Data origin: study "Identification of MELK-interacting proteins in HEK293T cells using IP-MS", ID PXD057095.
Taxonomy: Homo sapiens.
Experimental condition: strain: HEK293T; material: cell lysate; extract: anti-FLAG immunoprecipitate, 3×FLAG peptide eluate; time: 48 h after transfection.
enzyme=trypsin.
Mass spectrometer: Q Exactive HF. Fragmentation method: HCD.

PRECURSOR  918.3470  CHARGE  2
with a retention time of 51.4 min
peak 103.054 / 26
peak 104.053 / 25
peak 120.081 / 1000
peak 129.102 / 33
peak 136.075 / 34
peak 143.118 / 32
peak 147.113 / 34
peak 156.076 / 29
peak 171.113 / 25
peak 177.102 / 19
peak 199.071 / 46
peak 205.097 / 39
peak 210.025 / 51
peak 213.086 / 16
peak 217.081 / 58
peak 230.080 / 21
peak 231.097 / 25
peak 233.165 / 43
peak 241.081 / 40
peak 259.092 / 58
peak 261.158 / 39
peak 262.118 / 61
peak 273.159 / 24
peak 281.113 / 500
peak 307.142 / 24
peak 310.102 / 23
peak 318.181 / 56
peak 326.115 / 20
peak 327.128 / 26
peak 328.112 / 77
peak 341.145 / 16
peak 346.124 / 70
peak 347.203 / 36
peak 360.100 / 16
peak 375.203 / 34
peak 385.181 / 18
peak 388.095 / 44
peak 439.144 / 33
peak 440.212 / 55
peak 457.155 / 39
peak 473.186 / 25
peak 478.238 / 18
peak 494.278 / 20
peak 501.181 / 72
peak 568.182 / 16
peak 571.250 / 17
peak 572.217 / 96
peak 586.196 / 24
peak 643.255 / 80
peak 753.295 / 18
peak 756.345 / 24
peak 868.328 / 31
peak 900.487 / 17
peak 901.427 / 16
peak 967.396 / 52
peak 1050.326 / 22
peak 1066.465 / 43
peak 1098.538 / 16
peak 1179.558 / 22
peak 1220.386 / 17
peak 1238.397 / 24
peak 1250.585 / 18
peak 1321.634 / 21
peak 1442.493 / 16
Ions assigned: {"y2": 281.113, "b2": 259.092, "b3": 346.124, "b9": 1050.326, "b11": 1238.397, "b13": 1442.493, "b2-18": 241.081, "b3-18": 328.112, "b4-18": 457.155, "b5-18": 586.196, "b11-18": 1220.386, "a2": 231.097, "internal GL-28": 143.118, "internal GL": 171.113, "internal GF-28": 177.102, "internal ES-18": 199.071, "internal GF": 205.097, "internal ES": 217.081, "internal LF-28": 233.165, "internal LF": 261.158, "internal GFG": 262.118, "internal FGL": 318.181, "internal DED": 360.100, "internal GFGL": 375.203, "imm(M)": 104.053, "imm(F)": 120.081}
Peptide call: EESEESDEDMGFGLFD
Estimated confidence: 0.90
Elemental formula: C76H106N16O35S
Calculated mass: 1834.6727 Da
Precursor error: +3.7 ppm
Precursor neutral mass: 1834.679 Da
Stretches of unproven order: E4-D9, M10-G11, F12-G13, F15-D16